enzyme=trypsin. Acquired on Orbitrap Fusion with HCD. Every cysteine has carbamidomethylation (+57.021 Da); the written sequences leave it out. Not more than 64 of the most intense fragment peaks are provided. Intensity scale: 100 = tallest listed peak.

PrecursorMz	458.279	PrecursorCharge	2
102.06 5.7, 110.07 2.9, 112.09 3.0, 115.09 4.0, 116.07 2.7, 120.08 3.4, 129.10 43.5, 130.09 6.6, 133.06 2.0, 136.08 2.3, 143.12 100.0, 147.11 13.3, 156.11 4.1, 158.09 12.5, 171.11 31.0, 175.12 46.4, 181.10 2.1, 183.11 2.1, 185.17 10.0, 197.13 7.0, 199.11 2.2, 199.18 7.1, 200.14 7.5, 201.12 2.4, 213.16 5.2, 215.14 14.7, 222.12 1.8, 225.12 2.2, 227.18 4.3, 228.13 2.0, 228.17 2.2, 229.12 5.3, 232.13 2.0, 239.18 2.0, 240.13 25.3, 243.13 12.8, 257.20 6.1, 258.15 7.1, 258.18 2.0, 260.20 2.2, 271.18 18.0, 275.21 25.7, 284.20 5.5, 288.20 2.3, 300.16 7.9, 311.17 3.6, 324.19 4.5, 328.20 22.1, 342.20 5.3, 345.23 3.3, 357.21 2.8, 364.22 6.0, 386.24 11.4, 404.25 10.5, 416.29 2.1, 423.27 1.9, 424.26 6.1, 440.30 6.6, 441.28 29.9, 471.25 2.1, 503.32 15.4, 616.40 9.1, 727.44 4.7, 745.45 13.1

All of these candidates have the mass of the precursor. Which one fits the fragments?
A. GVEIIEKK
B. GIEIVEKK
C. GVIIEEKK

B
In terms of matched b and y ions, the counts are 3 for A, 8 for B and 3 for C.

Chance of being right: 0.99
Peak assignments:
- 102.06: Imm-E
- 129.10: y1-H2O
- 130.09: y1-NH3
- 143.12: a2
- 147.11: y1
- 171.11: b2
- 185.17: internal IV-CO
- 201.12: internal VE-CO
- 213.16: internal IV
- 215.14: internal IE-CO
- 225.12: internal IE-H2O
- 229.12: internal VE
- 240.13: internal EK-H2O
- 243.13: internal IE
- 257.20: y2-H2O
- 258.15: internal EK
- 258.18: y2-NH3
- 275.21: y2
- 300.16: b3
- 324.19: internal EIV-H2O
- 342.20: internal EIV
- 357.21: internal VEK
- 364.22: y6-H2O++
- 386.24: y3-H2O
- 404.25: y3
- 471.25: internal EIVE
- 503.32: y4
- 616.40: y5
- 727.44: y6-H2O
- 745.45: y6